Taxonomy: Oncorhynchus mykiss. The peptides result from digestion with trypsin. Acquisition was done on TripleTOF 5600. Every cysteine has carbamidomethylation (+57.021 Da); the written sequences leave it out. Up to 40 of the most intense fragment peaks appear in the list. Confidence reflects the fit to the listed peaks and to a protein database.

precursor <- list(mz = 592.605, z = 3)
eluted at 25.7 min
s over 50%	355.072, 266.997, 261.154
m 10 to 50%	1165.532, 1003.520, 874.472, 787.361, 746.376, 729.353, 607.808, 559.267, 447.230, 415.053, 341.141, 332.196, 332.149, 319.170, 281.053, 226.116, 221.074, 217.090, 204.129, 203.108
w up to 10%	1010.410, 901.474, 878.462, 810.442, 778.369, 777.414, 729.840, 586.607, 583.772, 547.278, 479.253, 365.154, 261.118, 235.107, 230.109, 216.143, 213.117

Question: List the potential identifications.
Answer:
#1 TTDDEPNEKDALQSGR - 0.99

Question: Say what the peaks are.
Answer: 319.170 = y3, 447.230 = y4, 746.376 = y7, 874.472 = y8, 1003.520 = y9, 607.808 = y11 2+, 729.840 = y13 2+, 787.361 = y14 2+, 729.353 = y7-NH3, 586.607 = precursor-H2O 3+